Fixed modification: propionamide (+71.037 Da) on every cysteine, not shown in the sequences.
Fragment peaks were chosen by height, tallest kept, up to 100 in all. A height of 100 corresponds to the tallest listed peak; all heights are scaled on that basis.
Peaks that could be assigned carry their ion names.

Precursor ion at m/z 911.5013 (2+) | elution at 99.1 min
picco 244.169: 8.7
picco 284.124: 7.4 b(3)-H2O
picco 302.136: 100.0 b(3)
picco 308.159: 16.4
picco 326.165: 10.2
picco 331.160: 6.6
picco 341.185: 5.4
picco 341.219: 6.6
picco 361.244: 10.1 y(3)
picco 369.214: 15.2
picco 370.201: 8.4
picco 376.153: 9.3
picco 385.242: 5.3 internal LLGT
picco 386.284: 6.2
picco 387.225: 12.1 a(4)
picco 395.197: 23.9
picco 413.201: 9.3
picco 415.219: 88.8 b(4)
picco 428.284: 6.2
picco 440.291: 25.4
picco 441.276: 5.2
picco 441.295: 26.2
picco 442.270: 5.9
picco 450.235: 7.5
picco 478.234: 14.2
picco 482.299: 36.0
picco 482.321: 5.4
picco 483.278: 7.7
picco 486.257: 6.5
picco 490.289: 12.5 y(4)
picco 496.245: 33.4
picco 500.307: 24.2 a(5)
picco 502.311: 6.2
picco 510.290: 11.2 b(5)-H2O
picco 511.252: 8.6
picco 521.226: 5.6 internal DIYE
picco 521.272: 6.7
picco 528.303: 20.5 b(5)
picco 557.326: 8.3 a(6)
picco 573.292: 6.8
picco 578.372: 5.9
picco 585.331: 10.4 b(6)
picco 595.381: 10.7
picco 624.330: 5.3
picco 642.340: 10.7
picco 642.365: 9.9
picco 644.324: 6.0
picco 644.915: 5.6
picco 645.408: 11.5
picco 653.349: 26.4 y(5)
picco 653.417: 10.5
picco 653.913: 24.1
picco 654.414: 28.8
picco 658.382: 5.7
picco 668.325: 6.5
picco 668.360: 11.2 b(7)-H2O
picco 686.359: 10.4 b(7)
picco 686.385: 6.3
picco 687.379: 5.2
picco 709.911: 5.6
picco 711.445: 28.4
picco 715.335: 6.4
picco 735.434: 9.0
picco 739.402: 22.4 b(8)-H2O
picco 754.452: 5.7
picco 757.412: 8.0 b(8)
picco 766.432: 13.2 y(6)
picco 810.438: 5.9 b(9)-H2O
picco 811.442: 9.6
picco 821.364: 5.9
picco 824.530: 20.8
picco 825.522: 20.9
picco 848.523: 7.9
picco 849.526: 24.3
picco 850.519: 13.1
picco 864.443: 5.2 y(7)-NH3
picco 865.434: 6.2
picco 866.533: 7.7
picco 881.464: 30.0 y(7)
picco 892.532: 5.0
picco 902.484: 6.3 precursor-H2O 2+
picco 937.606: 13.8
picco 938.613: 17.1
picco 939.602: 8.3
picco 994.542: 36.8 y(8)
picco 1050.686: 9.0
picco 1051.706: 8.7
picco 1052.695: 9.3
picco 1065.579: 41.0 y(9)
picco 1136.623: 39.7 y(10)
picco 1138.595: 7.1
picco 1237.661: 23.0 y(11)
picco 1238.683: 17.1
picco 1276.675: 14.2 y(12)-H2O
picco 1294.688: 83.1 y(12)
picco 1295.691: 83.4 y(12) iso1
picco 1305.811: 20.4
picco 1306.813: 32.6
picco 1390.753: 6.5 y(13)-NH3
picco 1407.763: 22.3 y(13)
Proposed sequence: SDVLLGTAALDIYETLK
Confidence in the match: 99%
Mods: none; Calculated monoisotopic mass: 1820.9771 Da; Intensity explained: 50%; Backbone bonds with an ion: 12 of 16; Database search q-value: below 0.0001; From protein: E3 ubiquitin-protein ligase Itchy homolog (ITCH, Q96J02); Location: 91-107; Taxon: Homo sapiens

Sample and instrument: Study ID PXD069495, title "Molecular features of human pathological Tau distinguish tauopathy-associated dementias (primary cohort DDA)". The sample was sourced from Homo sapiens. Sample details: material: cerebral cortex; clinical group: chronic traumatic encephalopathy; extract: sarkosyl-insoluble fraction. For digestion, trypsin was used. Mass spectrometer: timsTOF Pro.